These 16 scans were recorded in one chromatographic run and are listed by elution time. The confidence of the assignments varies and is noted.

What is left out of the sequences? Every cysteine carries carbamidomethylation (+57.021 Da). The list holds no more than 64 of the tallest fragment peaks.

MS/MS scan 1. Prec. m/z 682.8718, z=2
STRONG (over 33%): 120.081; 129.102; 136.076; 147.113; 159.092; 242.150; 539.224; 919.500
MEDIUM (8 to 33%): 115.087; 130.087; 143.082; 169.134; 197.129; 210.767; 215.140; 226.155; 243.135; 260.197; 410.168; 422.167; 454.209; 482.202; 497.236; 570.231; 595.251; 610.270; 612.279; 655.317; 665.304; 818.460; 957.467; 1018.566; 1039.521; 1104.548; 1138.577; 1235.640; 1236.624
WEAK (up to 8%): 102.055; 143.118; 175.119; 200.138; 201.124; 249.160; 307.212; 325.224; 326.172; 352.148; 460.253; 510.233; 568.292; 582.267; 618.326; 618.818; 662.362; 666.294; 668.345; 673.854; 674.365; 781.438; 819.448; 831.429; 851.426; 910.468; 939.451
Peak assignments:
  129.102 y1-18
  120.081 immonium F
  147.113 y1
  1039.521 y8
  130.087 y1-17
  1235.640 y10
  1138.577 y9
  1104.548 b9
  260.197 y2
  957.467 b8
  226.155 b2
  326.172 internal-PVE
  910.468 y7
  668.345 y5
  939.451 b8-18
  307.212 b3-18
  618.326 y10^2+
  781.438 y6
  325.224 b3
  102.055 immonium E
  673.854 precursor-17^2+
Assignment: KPVEEICTFIK via the M+1 peak
Confidence: confident
Alternatives: n/a
Calculated mass: 1362.7217 Da
Share of listed intensity explained: 31%
Cleavages seen: 9 of 10
Species: Clostridioides difficile

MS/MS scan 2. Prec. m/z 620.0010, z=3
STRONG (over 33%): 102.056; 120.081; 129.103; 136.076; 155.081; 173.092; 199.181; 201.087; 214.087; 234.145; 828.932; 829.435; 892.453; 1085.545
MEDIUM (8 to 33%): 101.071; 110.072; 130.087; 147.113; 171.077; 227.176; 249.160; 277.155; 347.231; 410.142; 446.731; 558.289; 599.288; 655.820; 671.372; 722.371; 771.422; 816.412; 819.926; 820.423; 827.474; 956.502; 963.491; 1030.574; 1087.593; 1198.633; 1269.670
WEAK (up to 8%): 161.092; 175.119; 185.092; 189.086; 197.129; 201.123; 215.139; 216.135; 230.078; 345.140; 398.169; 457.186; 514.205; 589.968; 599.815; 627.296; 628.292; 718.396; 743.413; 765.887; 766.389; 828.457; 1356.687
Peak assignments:
  199.181 a2
  129.103 y1-18
  102.056 immonium E
  1085.545 y10
  147.113 y1
  956.502 y9
  130.087 y1-17
  227.176 b2
  558.289 y5
  1198.633 y11
  816.412 y16^2+
  671.372 y6
  722.371 y14^2+
  1269.670 y12
  766.389 y15^2+ isotope
  765.887 y15^2+
  599.815 y11^2+
Assignment: LITSSSALEEGVIKD[-18.0106]GEK
Confidence: likely
Alternatives: LITSSSALEEGVIKDGE[-18.0106]K, unlikely
Species: Clostridioides difficile

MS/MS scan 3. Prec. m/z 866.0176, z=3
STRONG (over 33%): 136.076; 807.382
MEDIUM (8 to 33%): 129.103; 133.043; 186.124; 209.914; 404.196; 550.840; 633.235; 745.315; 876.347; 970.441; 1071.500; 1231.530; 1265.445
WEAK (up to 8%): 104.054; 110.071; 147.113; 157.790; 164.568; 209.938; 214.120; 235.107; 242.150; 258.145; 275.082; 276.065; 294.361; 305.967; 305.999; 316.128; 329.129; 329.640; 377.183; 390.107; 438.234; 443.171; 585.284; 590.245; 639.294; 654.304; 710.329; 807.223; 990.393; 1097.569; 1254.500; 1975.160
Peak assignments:
  807.382 y7
  136.076 immonium Y
  970.441 y8
  1071.500 y9
  404.196 y7^2+
  1231.530 y10
  129.103 y1-18
  633.235 b11^2+
  133.043 immonium C(cam)
  745.315 b7
  876.347 b8
  1265.445 b11
  990.393 b9
  147.113 y1
  710.329 y6
  639.294 y5
  443.171 internal-PACN
  585.284 b6
  329.129 internal-PAC
  275.082 internal-NC
  276.065 internal-CD
  390.107 internal-NCD
  110.071 immonium H
  104.054 immonium M
Assignment: YGHGGLCMNCDVCTYPACNFAK via the M+1 peak
Confidence: confident
Alternatives: n/a
Calculated mass: 2594.0269 Da
Share of listed intensity explained: 73%
Cleavages seen: 12 of 21
Species: Clostridioides difficile

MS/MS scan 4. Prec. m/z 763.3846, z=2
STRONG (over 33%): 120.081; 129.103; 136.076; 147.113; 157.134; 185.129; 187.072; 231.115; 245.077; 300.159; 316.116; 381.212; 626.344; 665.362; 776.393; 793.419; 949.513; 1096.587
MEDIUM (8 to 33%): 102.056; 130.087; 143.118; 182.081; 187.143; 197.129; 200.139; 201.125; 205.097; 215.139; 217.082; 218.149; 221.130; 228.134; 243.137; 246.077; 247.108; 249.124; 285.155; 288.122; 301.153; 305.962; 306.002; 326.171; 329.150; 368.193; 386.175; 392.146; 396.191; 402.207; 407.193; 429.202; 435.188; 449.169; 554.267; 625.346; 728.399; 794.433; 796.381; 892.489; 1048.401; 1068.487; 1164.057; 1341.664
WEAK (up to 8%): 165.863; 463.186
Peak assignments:
  949.513 y9
  120.081 immonium F
  129.103 y1-18
  245.077 internal-DE
  776.393 y7-17
  157.134 a2
  147.113 y1
  300.159 b3
  665.362 y6
  793.419 y7
  136.076 immonium Y
  381.212 y3
  1096.587 y10
  185.129 b2
  316.116 internal-ADE
  187.072 internal-AD
  218.149 y2
  392.146 internal-DEF
  102.056 immonium E
  130.087 y1-17
  429.202 b4
  200.139 y2-18
  892.489 y8
  205.097 internal-FG
  228.134 internal-VQ
  217.082 internal-DE-28
  201.125 y2-17
  285.155 internal-GVQ
  449.169 internal-DEFG
  463.186 internal-ADEF
Assignment: IADEFGVQGNIYAK via the M+1 peak
Confidence: probable
Alternatives: n/a
Calculated mass: 1523.7620 Da
Share of listed intensity explained: 70%
Cleavages seen: 10 of 13
Species: Clostridioides difficile

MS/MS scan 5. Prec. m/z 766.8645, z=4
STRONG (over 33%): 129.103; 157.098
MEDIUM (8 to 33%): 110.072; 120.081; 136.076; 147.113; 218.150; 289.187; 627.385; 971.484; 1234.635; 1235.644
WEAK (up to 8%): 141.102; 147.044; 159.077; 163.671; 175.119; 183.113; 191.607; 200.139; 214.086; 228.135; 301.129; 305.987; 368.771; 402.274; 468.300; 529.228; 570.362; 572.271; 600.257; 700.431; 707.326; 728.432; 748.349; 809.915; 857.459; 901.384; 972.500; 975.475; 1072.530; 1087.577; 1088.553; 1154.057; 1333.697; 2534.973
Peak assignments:
  129.103 a2
  157.098 b2
  110.072 immonium H
  1235.644 y12 isotope
  120.081 immonium F
  136.076 immonium Y
  289.187 y3
  627.385 y7
  147.113 y1
  218.150 y2
  1234.635 y12
  728.432 y8
  570.362 y6
  600.257 internal-PMHYA
  529.228 internal-PMHY
  228.135 b3
  200.139 a3
  1333.697 y13
  1087.577 y11
  159.077 internal-TG
  402.274 y4
  301.129 internal-HY
Assignment: GVAPMHYAFM[+15.9949]GGGGNQHVFTEETGPAIAAK via the M+3 peak
Confidence: possible
Alternatives: GVAPM[+15.9949]HYAFMGGGGNQHVFTEETGPAIAAK via the M+3 peak, unlikely; GVAPM[+15.9949]HYAFMGGGGN[+0.9840]QHVFTEETGPAIAAK via the M+2 peak, unlikely
Species: Clostridioides difficile

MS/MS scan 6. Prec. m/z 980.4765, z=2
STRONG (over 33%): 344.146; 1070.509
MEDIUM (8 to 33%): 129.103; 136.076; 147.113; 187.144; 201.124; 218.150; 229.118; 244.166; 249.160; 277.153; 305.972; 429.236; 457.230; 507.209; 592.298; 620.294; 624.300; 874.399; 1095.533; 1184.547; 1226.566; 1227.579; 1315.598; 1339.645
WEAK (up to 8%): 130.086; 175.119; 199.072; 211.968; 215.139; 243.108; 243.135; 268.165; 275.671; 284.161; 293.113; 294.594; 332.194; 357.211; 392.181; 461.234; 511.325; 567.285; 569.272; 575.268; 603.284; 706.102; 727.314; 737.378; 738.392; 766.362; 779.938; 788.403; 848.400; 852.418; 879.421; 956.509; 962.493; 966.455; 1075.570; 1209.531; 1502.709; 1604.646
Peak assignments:
  344.146 b3
  129.103 y1-18
  1227.579 y10 isotope
  1226.566 y10
  457.230 b4
  1339.645 y11
  136.076 immonium Y
  507.209 internal-DDLY
  429.236 a4
  620.294 b5
  624.300 y5
  229.118 b2
  249.160 internal-LY-28
  147.113 y1
  218.150 y2
  277.153 internal-LY
  201.124 a2
  592.298 a5
  1095.533 y9
  962.493 y8-18
  130.086 y1-17
  332.194 y3
  737.378 y6
  1502.709 y12
  461.234 y4
  293.113 internal-YE
  392.181 internal-DLY
  852.418 y7
Assignment: LDDLYIMDKDIYENAK via the M+1 peak
Confidence: confident
Alternatives: n/a
Calculated mass: 1957.9343 Da
Share of listed intensity explained: 61%
Cleavages seen: 13 of 15
Species: Clostridioides difficile

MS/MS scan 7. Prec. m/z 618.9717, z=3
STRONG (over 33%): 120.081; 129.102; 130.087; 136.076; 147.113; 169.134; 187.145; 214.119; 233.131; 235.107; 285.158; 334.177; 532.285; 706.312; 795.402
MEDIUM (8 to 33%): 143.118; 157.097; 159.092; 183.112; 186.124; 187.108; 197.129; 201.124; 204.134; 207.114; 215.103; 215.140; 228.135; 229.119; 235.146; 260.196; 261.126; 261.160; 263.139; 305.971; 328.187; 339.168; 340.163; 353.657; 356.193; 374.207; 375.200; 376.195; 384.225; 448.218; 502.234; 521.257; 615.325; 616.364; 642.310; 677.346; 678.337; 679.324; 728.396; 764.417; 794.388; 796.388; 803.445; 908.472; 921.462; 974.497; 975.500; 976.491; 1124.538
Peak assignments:
  129.102 a2
  120.081 immonium F
  532.285 y5
  679.324 y6
  615.325 y6-64
  376.195 y3
  228.135 b3
  921.462 y8
  157.097 b2
  340.163 y6^2+
  375.200 b4
Assignment: VGAFAGSTIEELM[+15.9949]GVNSR via the M+1 peak
Confidence: likely
Alternatives: n/a

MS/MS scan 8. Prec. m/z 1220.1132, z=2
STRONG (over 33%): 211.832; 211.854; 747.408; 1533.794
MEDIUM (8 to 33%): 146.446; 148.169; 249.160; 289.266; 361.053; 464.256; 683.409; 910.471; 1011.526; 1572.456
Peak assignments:
  747.408 y7
  1533.794 y14
  683.409 y7-64
  464.256 y4
  910.471 y8
  249.160 a2
  1011.526 y9
Assignment: YIVAEQSNPSPIQTYPSVM[+15.9949]GLK via the M+1 peak
Confidence: unlikely
Alternatives: YIVAEQSN[+0.9840]PSPIQTYPSVM[+15.9949]GLK, unlikely; YIVAEQ[+0.9840]SNPSPIQTYPSVM[+15.9949]GLK, unlikely

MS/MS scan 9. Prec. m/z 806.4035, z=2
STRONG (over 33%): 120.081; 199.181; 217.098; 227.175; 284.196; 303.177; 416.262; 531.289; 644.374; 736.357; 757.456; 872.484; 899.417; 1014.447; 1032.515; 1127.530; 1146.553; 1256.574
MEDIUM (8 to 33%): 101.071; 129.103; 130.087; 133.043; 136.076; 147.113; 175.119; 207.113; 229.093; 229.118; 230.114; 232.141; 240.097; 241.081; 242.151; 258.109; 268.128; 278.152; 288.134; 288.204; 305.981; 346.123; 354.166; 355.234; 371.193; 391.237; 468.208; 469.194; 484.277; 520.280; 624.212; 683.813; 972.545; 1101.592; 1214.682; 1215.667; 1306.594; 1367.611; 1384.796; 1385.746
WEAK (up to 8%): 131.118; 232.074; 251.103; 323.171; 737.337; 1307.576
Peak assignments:
  199.181 a2
  1014.447 y8
  227.175 b2
  899.417 y7
  1127.530 y9
  1256.574 y10
  736.357 y6
  101.071 immonium Q
  278.152 y2
  147.113 y1
  371.193 internal-LQE
  129.103 y1-18
  355.234 b3
  136.076 immonium Y
  683.813 y11-18^2+
  1367.611 y11-17
  391.237 y3
  520.280 y4
  346.123 internal-SEE
  484.277 b4
  130.087 y1-17
Assignment: ILQELDYSEEIMK via the M+1 peak
Confidence: confident
Alternatives: n/a
Calculated mass: 1609.7909 Da
Share of listed intensity explained: 39%
Cleavages seen: 10 of 12
Species: Clostridioides difficile

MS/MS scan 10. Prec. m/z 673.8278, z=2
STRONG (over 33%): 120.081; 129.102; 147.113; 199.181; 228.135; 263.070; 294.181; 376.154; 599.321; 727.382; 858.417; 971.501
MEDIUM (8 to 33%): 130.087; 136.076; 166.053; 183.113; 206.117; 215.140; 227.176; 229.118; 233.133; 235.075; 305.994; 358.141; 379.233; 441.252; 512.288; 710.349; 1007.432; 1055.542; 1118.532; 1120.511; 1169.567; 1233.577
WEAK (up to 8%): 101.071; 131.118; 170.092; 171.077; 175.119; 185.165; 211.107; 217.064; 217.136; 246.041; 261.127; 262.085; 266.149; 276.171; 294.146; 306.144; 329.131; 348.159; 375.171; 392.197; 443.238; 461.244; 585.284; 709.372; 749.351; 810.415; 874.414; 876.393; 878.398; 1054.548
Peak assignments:
  858.417 y7
  971.501 y8
  147.113 y1
  263.070 internal-N[+0.9840]M[+15.9949]
  120.081 immonium F
  376.154 b3
  599.321 y5
  129.102 y1-18
  727.382 y6
  294.181 y2
  235.075 internal-N[+0.9840]M[+15.9949]-28
  1169.567 y10-64
  441.252 y3
  130.087 y1-17
  512.288 y4
  710.349 y6-17
  229.118 b2
  1233.577 y10
  358.141 b3-18
  1118.532 y9
  233.133 internal-M[+15.9949]I-28
  211.107 b2-18
  709.372 y6-18
  261.127 internal-M[+15.9949]I
  276.171 y2-18
  306.144 internal-SAF
  101.071 immonium Q
  348.159 a3
Assignment: IN[+0.9840]M[+15.9949]IMQSAFFK
Confidence: confident
Alternatives: n/a
Calculated mass: 1345.6410 Da
Share of listed intensity explained: 67%
Cleavages seen: 10 of 10
Species: Clostridioides difficile

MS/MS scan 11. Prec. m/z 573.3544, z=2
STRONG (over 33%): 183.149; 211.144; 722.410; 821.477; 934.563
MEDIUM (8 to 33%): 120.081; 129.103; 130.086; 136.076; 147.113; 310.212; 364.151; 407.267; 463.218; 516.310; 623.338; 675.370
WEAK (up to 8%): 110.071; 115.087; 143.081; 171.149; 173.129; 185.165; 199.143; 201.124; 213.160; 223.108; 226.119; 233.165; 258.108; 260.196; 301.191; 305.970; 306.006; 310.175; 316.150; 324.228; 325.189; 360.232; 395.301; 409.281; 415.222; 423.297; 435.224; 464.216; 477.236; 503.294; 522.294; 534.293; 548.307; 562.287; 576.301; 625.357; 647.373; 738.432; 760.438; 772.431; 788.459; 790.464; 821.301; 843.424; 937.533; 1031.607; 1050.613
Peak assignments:
  183.149 a2
  821.477 y7
  211.144 b2
  722.410 y6
  934.563 y8
  310.212 internal-PIV
  120.081 immonium F
  623.338 y5
  147.113 y1
  407.267 y3
  130.086 y1-17
  516.310 y9^2+
  129.103 y1-18
  463.218 internal-VTDF
  364.151 internal-TDF
  260.196 y2
  324.228 b3
  185.165 internal-IV-28
  1031.607 y9
  213.160 internal-IV
  625.357 internal-PIVVTD
  316.150 internal-VTD
  409.281 internal-PIVV
  423.297 b4
  171.149 internal-VV-28
  522.294 y4
  199.143 internal-VV
  477.236 internal-TDFI
  201.124 internal-VT
  395.301 a4
  415.222 internal-VVTD
  738.432 b7
  173.129 internal-VT-28
Assignment: LPIVVTDFIK via the M+1 peak
Confidence: confident
Alternatives: n/a
Calculated mass: 1143.6903 Da
Share of listed intensity explained: 85%
Cleavages seen: 9 of 9
Species: Clostridioides difficile

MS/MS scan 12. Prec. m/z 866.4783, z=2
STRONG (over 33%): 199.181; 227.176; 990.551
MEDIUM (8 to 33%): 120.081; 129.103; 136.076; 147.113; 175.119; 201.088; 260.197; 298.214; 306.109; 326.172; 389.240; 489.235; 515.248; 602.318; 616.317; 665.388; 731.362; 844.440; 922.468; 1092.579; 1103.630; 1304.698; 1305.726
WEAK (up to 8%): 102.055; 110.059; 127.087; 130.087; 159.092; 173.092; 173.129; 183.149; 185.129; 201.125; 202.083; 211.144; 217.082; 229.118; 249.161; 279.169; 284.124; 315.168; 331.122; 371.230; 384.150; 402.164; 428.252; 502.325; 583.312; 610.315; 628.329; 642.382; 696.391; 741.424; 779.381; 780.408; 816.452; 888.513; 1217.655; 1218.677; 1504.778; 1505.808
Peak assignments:
  990.551 y8
  199.181 a2
  227.176 b2
  731.362 internal-PLDYLE
  136.076 immonium Y
  326.172 internal-PLD
  665.388 y5
  201.088 internal-AE
  298.214 b3
  129.103 y1-18
  1304.698 y11
  489.235 internal-PLDY
  147.113 y1
  260.197 y2
  1103.630 y9
  389.240 y3
  602.318 internal-PLDYL
  628.329 b6
  229.118 internal-LD
  201.125 internal-LD-28
  371.230 y3-18
  202.083 internal-SN
  502.325 y4
  315.168 internal-SNI
  780.408 y6
  1504.778 y13
  331.122 internal-ESN
  211.144 internal-IP
  185.129 internal-LA
  610.315 b6-18
  402.164 internal-AESN
  130.087 y1-17
  741.424 b7
  183.149 internal-IP-28
  102.055 immonium E
  217.082 internal-ES
  173.092 internal-AE-28
Assignment: LLAESNIPLDYLEIK via the M+1 peak
Confidence: probable
Alternatives: n/a
Calculated mass: 1729.9502 Da
Share of listed intensity explained: 73%
Cleavages seen: 11 of 14
Species: Clostridioides difficile

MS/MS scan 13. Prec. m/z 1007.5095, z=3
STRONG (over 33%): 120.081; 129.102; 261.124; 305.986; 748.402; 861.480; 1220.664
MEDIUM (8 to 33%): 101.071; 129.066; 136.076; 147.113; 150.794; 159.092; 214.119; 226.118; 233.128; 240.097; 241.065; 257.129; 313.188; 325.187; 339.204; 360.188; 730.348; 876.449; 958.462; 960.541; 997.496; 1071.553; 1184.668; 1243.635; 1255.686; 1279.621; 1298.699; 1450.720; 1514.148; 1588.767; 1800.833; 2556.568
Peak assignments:
  748.402 y7
  120.081 immonium F
  1220.664 y11
  861.480 y8
  129.102 y1-18
  261.124 internal-PY
  1071.553 b10
  136.076 immonium Y
  313.188 internal-LAAG
  360.188 internal-PYV
  1255.686 b12
  958.462 b9
  233.128 internal-PY-28
  101.071 immonium Q
  147.113 y1
  1184.668 b11
  960.541 y9
  129.066 internal-AG
Assignment: LRGVESQGMILAAGDDGEPYVLPFTQGAK via the M+1 peak
Confidence: probable
Alternatives: n/a
Calculated mass: 3018.5121 Da
Share of listed intensity explained: 62%
Cleavages seen: 9 of 28
Species: Clostridioides difficile

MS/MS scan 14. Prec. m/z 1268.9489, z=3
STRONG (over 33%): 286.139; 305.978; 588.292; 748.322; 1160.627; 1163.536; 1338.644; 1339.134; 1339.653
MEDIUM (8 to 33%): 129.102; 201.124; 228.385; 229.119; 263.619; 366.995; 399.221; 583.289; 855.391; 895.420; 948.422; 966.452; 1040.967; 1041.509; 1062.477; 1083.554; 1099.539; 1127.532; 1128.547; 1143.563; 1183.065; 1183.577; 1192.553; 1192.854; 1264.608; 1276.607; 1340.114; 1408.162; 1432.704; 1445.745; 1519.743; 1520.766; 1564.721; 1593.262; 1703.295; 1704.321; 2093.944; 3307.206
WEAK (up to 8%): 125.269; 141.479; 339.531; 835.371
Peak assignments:
  1339.134 y24^2+ isotope
  1338.644 y24^2+
  1163.536 y10
  286.139 b3
  748.322 y6
  588.292 y5
  1128.547 b11
  1062.477 y9
  1183.577 y21^2+ isotope
  1183.065 y21^2+
  1276.607 y11
  1593.262 y29^2+
  1519.743 y14
  1264.608 b24^2+
  1703.295 y31^2+
  229.119 b2
  201.124 a2
  895.420 b17-18^2+
  1564.721 y28^2+
  1432.704 y13
  399.221 b4
Assignment: DLGIGYGSIN[+0.9840]HPVDRDPICGFSGVITSNICPVCGR via the M+1 peak
Confidence: probable
Alternatives: n/a
Calculated mass: 3802.7866 Da
Share of listed intensity explained: 56%
Cleavages seen: 14 of 34
Species: Clostridioides difficile

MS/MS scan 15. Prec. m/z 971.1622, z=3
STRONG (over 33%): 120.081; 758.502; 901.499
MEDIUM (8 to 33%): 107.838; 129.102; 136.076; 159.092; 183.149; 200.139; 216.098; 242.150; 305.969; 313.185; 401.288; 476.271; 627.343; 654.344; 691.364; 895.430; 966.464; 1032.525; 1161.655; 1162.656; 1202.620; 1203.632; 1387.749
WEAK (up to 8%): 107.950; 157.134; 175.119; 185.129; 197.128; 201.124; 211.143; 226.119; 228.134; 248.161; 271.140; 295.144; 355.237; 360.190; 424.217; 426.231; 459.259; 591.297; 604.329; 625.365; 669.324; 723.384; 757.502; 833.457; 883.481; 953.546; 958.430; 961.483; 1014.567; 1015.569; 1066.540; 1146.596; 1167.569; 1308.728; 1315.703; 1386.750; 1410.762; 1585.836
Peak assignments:
  901.499 y8
  120.081 immonium F
  136.076 immonium Y
  200.139 a2
  691.364 y6
  654.344 internal-PISQLD
  476.271 y4
  129.102 y1-18
  1162.656 y10 isotope
  627.343 b6
  1161.655 y10
  1015.569 y9 isotope
  1014.567 y9
  248.161 y2
  228.134 b2
  604.329 y5
  426.231 internal-PISQ
  883.481 y8-18
  1308.728 y11
  669.324 b12^2+
Assignment: NIDKGVFANYNTYTFFIPISQLDTK via the M+2 peak
Confidence: probable
Alternatives: n/a
Calculated mass: 2908.4647 Da
Share of listed intensity explained: 44%
Cleavages seen: 11 of 24
Species: Clostridioides difficile

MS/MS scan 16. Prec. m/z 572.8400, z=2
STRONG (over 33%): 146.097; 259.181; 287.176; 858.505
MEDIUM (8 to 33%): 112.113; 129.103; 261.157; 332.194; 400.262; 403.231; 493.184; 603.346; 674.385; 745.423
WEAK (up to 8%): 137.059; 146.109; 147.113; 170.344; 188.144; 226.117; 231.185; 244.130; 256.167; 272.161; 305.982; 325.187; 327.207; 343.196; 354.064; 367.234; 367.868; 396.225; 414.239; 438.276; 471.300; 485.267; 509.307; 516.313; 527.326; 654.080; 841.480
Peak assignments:
  259.181 a2
  287.176 b2
  858.505 y9
  745.423 y8
  674.385 y7
  400.262 b3
  332.194 y3
  603.346 y6
  403.231 y4
  261.157 y2
  112.113 a1
  129.103 y1-18
  516.313 y5
  343.196 internal-LAAS
  244.130 y2-17
  471.300 b4
  147.113 y1
  272.161 internal-ASL
  841.480 y9-17
  256.167 internal-LAA
Assignment: [+26.0157]-IFLAASLAANK
Confidence: probable
Alternatives: n/a
Calculated mass: 1143.6652 Da
Share of listed intensity explained: 72%
Cleavages seen: 9 of 10
Species: Clostridioides difficile

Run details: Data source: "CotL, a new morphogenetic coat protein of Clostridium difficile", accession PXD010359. Derived from Clostridioides difficile 630. Conditions of this sample: strain: 630; material: spores; extract: total spore proteins, urea 8 M. Digestion enzyme: trypsin. Setup: Q Exactive HF, HCD.